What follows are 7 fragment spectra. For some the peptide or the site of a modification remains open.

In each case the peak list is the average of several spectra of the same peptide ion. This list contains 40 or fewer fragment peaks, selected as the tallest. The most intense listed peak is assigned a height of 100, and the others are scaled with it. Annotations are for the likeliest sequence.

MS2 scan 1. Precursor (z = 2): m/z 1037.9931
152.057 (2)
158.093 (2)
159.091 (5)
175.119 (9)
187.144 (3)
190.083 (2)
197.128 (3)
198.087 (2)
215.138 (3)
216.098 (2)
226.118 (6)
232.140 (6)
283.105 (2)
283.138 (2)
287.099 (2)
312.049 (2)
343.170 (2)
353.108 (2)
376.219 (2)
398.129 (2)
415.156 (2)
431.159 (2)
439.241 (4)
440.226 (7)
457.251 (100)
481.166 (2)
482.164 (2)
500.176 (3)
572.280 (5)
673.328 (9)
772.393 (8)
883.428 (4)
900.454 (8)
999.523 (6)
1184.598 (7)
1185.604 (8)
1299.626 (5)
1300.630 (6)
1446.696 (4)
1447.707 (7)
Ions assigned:
y1	175.12
y2	232.14
y4	457.25
y5	572.28
y6	673.33
y7	772.39
y8	900.45
y9	999.52
y11	1184.60
y12	1299.63
y13	1446.70
b2	215.14
y1-NH3	158.09
y3-NH3	343.17
y4-H2O	439.24
y4-NH3	440.23
y8-NH3	883.43
b2-H2O	197.13
a2	187.14
internal-TN-H2O	198.09
internal-TN	216.10
internal-PQ	226.12
internal-PQG	283.14
internal-NN(+0.98)G	287.10
internal-NN(+0.98)GQ	415.16
y11 M+1	1185.60
y12 M+1	1300.63
Proposed peptides:
#1 LTNN(+0.98)GQFDGQVQVTDPQGR (80%)
#2 LTN(+0.98)NGQFDGQVQVTDPQGR (15%)
Positional isomers that this scan does not fully resolve.
Protein match: Translocation and assembly module subunit TamB (tamB, P39321)

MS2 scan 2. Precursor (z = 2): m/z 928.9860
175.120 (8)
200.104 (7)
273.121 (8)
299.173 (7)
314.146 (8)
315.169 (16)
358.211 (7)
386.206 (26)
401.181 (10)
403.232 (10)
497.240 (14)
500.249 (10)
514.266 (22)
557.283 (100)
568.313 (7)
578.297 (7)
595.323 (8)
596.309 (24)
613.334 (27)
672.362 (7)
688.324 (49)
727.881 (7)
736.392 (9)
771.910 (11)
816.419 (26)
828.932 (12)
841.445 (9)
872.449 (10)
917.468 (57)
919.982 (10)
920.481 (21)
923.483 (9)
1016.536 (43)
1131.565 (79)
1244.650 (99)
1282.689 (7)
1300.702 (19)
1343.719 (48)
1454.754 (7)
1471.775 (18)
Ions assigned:
y1	175.12
y5	557.28
y6	688.32
y7	816.42
y8	917.47
y9	1016.54
y10	1131.57
y11	1244.65
y12	1343.72
y12++	672.36
y13	1471.78
y13++	736.39
y14++	771.91
y15++	828.93
y16++	872.45
b3	315.17
b4	386.21
b5	514.27
b6	613.33
b8	841.45
b12	1300.70
y13-NH3	1454.75
y13-NH3++	727.88
b5-NH3	497.24
b6-H2O	595.32
b6-NH3	596.31
b9-NH3	923.48
b12-H2O	1282.69
a4	358.21
precursor-H2O++	919.98
precursor-NH3++	920.48
internal-AQ	200.10
internal-SNA	273.12
internal-AQV	299.17
internal-NAQ	314.15
internal-SNAQ	401.18
Proposed peptides:
#1 LSNAQVIDVTKMPNNGR (99%)
Mods: none | Protein match: Transcription elongation factor GreA (greA, P0A6W5)

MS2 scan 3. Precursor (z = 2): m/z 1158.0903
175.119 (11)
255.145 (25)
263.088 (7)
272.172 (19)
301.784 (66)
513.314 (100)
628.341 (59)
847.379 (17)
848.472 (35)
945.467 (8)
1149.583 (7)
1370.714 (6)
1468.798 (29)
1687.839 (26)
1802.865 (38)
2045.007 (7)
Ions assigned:
y1	175.12
y2	272.17
y4	513.31
y5	628.34
y8	945.47
y13	1468.80
y15++	848.47
b2	263.09
b7	847.38
b12	1370.71
b15	1687.84
b16	1802.87
y2-NH3	255.15
precursor-NH3++	1149.58
Proposed peptides:
#1 MMLEDARPSLLITTDDQLPR (90%)
Mods: none | Protein match: Enterobactin synthase component F (entF, P11454)

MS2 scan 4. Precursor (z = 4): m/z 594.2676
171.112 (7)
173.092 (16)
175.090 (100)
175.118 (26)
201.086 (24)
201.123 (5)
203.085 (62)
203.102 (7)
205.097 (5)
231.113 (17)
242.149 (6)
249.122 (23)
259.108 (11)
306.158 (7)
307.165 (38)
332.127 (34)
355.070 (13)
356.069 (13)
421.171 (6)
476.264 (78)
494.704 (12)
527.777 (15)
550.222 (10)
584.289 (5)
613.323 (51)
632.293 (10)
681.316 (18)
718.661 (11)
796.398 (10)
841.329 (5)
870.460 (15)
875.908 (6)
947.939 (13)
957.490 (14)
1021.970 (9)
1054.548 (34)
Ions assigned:
y1	175.12
y2	306.16
y4	476.26
y5	613.32
y5++	307.17
y8	870.46
y9	957.49
y10	1054.55
y10++	527.78
y14++	796.40
y18++	1021.97
b2	203.09
b3	332.13
b15+++	550.22
a2	175.09
internal-GL	171.11
internal-AE-CO	173.09
internal-AE	201.09
internal-SL	201.12
internal-FG	205.10
internal-EFGS	421.17
Proposed peptides:
#1 MAEFGSC(+57.02)HRN(+0.98)EPSGSLHGLMR (99%)
Mods: carbamidomethylation on C7 and deamidation on N10 | Protein match: Threonine--tRNA ligase (thrS, P0A8M3)

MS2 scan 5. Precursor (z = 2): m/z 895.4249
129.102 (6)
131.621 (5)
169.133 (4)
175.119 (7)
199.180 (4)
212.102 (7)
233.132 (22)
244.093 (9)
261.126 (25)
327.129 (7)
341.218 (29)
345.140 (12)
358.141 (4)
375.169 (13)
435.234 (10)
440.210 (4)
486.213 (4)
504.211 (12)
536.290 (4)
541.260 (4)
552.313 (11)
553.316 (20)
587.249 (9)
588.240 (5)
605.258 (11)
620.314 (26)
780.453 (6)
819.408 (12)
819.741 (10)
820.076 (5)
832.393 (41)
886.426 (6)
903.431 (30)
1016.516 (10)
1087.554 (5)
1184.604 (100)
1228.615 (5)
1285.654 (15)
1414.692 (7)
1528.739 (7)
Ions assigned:
y1	175.12
y3	435.23
y5	620.31
y7	832.39
y8	903.43
y9	1016.52
y10	1087.55
y11	1184.60
y12	1285.65
y13	1414.69
b2	261.13
b3-H2O	358.14
a2	233.13
precursor-H2O++	886.43
Proposed peptides:
#1 M(+15.99)LN(+0.98)ETPALAPDGQPYR (99%)
Mods: oxidation on M1 and deamidation on N3 | Protein match: Aldose 1-epimerase (galM, P0A9C3)

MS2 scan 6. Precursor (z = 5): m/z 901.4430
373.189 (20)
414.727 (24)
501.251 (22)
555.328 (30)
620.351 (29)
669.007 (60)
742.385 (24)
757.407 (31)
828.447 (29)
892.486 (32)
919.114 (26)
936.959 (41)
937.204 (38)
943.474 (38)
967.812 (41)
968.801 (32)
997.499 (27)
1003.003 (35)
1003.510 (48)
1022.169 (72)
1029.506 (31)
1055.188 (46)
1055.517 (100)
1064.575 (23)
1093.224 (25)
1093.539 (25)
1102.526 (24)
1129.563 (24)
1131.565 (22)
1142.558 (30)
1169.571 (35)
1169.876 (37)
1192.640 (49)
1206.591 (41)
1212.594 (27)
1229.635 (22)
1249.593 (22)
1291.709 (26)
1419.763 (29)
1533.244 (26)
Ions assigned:
y5	620.35
y6	757.41
y7	828.45
y7++	414.73
y8	943.47
y17++	1003.00
y17+++	669.01
y24+++	967.81
y25+++	1022.17
y26+++	1055.19
b3	373.19
b4	501.25
b6	742.39
b31+++	1249.59
y10-H2O	1169.57
b18-NH3++	1102.53
y17++ M+1	1003.51
y26+++ M+1	1055.52
Proposed peptides:
#1 LQMQQLQQNN(+0.98)IVYFDLDKYDIRSDFAQMLDAHANFLR (45%)
#2 LQMQQLQQN(+0.98)NIVYFDLDKYDIRSDFAQMLDAHANFLR (45%)
#3 other (10%)
Positional isomers that this scan does not fully resolve.
Protein match: Peptidoglycan-associated lipoprotein (pal, P0A912)

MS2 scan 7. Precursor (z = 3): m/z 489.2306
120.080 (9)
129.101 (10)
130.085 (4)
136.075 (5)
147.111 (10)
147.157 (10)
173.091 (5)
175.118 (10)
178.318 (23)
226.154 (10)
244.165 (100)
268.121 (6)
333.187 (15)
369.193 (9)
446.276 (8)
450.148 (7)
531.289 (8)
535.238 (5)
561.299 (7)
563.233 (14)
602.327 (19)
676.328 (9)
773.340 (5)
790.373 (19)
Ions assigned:
y1	175.12
y3	333.19
y4	446.28
y5	561.30
b4	450.15
b5	563.23
b6	676.33
b7	790.37
b7-NH3	773.34
a5	535.24
Proposed peptides:
#1 M(+15.99)GMNIINDDITGR (55%)
#2 MGM(+15.99)NIINDDITGR (45%)
Positional isomers that this scan does not fully resolve.
Protein match: Protein/nucleic acid deglycase 1 (hchA, P31658)

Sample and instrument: The sample material stems from Escherichia coli. Spectra were acquired by HCD fragmentation.